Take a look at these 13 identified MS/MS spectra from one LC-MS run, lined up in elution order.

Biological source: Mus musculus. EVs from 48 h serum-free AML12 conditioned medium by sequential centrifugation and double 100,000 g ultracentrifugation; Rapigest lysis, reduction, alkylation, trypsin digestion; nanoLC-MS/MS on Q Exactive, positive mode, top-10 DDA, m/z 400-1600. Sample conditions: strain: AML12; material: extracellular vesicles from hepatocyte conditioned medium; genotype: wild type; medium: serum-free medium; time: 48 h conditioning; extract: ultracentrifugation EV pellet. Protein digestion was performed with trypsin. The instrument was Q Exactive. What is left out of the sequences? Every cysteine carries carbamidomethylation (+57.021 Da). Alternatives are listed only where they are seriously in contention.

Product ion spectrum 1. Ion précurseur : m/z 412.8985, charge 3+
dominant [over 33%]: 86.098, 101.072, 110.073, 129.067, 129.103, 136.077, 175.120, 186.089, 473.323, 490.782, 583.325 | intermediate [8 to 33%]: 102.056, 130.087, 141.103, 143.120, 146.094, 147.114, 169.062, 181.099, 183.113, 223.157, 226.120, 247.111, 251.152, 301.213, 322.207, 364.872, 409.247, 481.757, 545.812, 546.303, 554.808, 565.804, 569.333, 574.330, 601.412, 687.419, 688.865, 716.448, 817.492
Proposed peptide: AGQYTDKGLRK 99%
Annotated peaks: imm. L/I = 86.10; a2 = 101.07; b2 = 129.07; y1-H2O = 129.10; y1-NH3 = 130.09; imm. Y = 136.08; y1 = 147.11; internal-GQ = 186.09; y5++ = 301.21; y7++ = 409.25; y4 = 473.32; y8++ = 490.78; y9-H2O++ = 545.81; y9-NH3++ = 546.30; y9++ = 554.81; y10++ = 583.33; y5 = 601.41; y6 = 716.45; y7 = 817.49

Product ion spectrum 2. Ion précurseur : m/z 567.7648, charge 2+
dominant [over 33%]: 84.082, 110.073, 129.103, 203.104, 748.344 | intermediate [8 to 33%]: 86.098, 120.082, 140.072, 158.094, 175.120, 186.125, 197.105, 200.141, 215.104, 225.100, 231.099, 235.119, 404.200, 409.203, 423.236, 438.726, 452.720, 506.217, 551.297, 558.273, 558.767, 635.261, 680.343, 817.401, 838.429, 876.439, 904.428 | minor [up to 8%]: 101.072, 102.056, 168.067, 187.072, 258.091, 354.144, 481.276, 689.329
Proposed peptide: TESHEQTFR 99%
Annotated peaks: imm. Q = 101.07; imm. E = 102.06; imm. H = 110.07; imm. F = 120.08; y1-NH3 = 158.09; y1 = 175.12; internal-SH-CO = 197.11; a2 = 203.10; internal-SH = 225.10; b2 = 231.10; internal-ESH = 354.14; y6++ = 409.20; y3 = 423.24; y7++ = 452.72; y4 = 551.30; y5 = 680.34; y6 = 817.40; y7 = 904.43

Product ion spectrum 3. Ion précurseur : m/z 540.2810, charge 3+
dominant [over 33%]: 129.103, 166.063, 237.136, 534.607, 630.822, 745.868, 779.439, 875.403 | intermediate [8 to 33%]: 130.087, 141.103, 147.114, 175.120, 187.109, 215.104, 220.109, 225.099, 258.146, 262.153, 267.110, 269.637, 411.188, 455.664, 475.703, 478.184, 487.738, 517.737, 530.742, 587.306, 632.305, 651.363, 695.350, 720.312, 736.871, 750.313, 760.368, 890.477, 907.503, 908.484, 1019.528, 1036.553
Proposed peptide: KTESHEQTFRVEK 99%
Annotated peaks: y1-H2O = 129.10; y1-NH3 = 130.09; y1 = 147.11; b4-NH3++ = 215.10; y2-H2O = 258.15; precursor-NH3+++ = 534.61; y9++ = 587.31; y10++ = 630.82; y11++ = 695.35; b12++ = 736.87; y12++ = 745.87; y6 = 779.44; y7-NH3 = 890.48; y7 = 907.50; y8-NH3 = 1019.53; y8 = 1036.55

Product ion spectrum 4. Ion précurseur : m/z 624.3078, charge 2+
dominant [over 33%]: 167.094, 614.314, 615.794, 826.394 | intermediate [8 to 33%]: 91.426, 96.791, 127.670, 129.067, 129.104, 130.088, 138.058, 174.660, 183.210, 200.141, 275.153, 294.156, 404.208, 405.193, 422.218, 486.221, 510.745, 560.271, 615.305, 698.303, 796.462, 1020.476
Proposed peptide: QRHQEQHER 90%
Annotated peaks: b3-H2O = 404.21; b3-NH3 = 405.19; b3 = 422.22; y8++ = 560.27; precursor-H2O++ = 615.31; precursor-NH3++ = 615.79; y6 = 826.39

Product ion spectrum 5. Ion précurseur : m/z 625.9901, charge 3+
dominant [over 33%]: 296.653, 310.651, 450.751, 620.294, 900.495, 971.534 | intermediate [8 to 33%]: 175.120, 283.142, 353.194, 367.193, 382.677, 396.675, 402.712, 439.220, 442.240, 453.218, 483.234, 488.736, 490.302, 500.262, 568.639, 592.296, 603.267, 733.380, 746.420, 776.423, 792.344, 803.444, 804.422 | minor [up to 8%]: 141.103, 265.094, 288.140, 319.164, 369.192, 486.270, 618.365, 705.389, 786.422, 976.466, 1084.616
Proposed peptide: GDPRDNHLAPGQQTTLR 99%
Annotated peaks: y1 = 175.12; internal-PGQ = 283.14; internal-DPR = 369.19; b7++ = 396.68; y8-NH3++ = 442.24; y8++ = 450.75; b8++ = 453.22; internal-PRDN = 483.23; y9++ = 486.27; b9++ = 488.74; y4 = 490.30; y15+++ = 568.64; y5 = 618.37; internal-PRDNH = 620.29; internal-PRDNHL = 733.38; y6 = 746.42; y7-NH3 = 786.42; b7 = 792.34; y7 = 803.44; y8 = 900.50; y9 = 971.53; b9 = 976.47; y10 = 1084.62

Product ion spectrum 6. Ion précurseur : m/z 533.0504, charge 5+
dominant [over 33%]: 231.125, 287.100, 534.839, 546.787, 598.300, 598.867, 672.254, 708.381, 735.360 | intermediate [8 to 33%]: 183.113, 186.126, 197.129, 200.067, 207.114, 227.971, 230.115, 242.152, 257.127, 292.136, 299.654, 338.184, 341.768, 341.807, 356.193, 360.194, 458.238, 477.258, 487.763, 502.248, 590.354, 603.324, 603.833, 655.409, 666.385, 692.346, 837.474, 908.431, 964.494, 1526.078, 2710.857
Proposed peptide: CKDNPCVHGDCLITQKHPYYR 90%
Annotated peaks: y4++ = 299.65; y2 = 338.18; y8++ = 546.79; y4 = 598.30; y9++ = 603.32; b11++ = 672.25; y5 = 735.36

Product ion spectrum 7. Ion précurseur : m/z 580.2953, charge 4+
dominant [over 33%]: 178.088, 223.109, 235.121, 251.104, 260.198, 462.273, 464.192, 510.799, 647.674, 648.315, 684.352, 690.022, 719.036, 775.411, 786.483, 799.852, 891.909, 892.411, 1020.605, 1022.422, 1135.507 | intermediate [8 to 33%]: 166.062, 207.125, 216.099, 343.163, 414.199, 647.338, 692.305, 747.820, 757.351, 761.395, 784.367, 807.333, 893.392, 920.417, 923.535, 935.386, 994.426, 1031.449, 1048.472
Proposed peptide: YSQYNERDEIPHNDIALLK 90%
Annotated peaks: a2 = 223.11; b2 = 251.10; y2 = 260.20; internal-NDI = 343.16; internal-NDIA = 414.20; y8++ = 462.27; internal-PHND = 464.19; y9++ = 510.80; y16+++ = 647.34; y16+++ isotope = 647.67; internal-PHNDIA = 648.32; y17+++ = 690.02; y18+++ = 719.04; y7 = 786.48; y8 = 923.54

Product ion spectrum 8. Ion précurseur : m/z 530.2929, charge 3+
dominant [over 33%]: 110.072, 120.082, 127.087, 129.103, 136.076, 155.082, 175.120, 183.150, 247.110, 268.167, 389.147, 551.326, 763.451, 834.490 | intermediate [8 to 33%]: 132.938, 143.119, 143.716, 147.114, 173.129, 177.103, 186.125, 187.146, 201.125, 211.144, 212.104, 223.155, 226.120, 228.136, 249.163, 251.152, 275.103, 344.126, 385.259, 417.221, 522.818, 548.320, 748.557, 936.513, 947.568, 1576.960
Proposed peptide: [Gln->pyro-Glu]-QYNVGPLASKYPLR 99%
Annotated peaks: internal-GP-CO = 127.09; imm. Y = 136.08; internal-GP = 155.08; y1 = 175.12; internal-PL-CO = 183.15; internal-PL = 211.14; a2 = 247.11; internal-GPL = 268.17; b2 = 275.10; y3 = 385.26; b3 = 389.15; y9++ = 522.82; y4 = 548.32; y10++ = 551.33; y6 = 763.45; y7 = 834.49; y8 = 947.57

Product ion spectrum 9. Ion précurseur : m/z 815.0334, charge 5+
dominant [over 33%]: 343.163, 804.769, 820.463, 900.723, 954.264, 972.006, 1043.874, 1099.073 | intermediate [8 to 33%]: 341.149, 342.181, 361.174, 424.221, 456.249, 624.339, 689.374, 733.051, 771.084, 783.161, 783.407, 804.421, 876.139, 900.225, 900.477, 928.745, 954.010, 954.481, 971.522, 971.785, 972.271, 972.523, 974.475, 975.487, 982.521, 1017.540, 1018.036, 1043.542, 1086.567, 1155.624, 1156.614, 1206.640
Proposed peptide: STATINNIKPGADYTITLYAVTGRGDSPASSKPVSINYK 90%
Annotated peaks: internal-PGAD = 341.15; internal-INN = 342.18; b4-H2O = 343.16; b4 = 361.17; y3 = 424.22; b5-H2O = 456.25; y5 = 624.34; y13++ = 689.37; y21+++ = 733.05; y23+++ = 804.42; y7 = 820.46; y20++ = 1017.54; y20++ isotope = 1018.04; y30+++ = 1043.54; y30+++ isotope = 1043.87; y21++ = 1099.07; y22++ = 1155.62

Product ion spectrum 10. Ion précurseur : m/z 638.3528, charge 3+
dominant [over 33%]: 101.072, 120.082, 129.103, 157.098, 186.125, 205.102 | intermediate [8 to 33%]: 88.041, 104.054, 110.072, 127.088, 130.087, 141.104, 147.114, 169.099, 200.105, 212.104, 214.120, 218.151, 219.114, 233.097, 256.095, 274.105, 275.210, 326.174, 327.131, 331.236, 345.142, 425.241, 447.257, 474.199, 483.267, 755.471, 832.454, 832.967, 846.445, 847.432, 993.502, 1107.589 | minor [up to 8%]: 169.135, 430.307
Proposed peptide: TMQALEFHTVPVEVLAK 90%
Annotated peaks: imm. Q = 101.07; imm. M = 104.05; imm. H = 110.07; imm. F = 120.08; y1-H2O = 129.10; y1-NH3 = 130.09; y1 = 147.11; a2 = 205.10; y2 = 218.15; b2 = 233.10; internal-PVE = 326.17; y3 = 331.24; internal-VPVE = 425.24; y4 = 430.31; y7 = 755.47; y15-NH3++ = 832.45

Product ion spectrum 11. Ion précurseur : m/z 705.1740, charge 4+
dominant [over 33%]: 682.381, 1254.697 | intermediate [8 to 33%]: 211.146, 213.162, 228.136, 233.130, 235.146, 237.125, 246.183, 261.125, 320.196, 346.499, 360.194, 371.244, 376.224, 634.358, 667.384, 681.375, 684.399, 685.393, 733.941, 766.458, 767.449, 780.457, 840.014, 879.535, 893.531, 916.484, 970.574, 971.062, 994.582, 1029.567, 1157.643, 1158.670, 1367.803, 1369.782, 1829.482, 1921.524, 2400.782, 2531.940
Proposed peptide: IPPKSSVAVPYVIVPLKIGQQEVEVK 90%
Annotated peaks: b2 = 211.15; y2 = 246.18; internal-VPY = 360.19; internal-YVI = 376.22; y12++ = 684.40; y13++ = 733.94; b8 = 780.46; y15++ = 840.01; b9 = 879.54; y8 = 916.48; y9 = 1029.57; y10 = 1157.64; y12 = 1367.80

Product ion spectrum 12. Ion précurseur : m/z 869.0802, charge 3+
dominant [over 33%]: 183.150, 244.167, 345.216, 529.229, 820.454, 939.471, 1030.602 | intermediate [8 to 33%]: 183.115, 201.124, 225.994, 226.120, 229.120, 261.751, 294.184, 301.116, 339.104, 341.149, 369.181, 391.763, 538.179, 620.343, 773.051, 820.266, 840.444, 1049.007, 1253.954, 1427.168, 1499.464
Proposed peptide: LDANDLGGPCSSNCNPITVQFTPK 90%
Annotated peaks: a2 = 201.12; b2 = 229.12; y2 = 244.17; internal-DAN = 301.12; y3 = 345.22; b5 = 529.23; y5 = 620.34; y9 = 1030.60

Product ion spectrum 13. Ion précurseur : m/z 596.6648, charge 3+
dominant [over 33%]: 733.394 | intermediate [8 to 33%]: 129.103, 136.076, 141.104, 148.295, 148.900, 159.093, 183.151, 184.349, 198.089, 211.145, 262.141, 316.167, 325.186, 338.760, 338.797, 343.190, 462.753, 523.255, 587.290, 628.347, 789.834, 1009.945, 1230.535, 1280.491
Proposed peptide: APFALQVNTLPLNFDK 90%
Annotated peaks: y1-H2O = 129.10; a2 = 141.10; internal-LP-CO = 183.15; internal-LP = 211.15; y2 = 262.14; b3 = 316.17; internal-PLN = 325.19; y4 = 523.26; internal-PLNFD = 587.29; b6 = 628.35; y6 = 733.39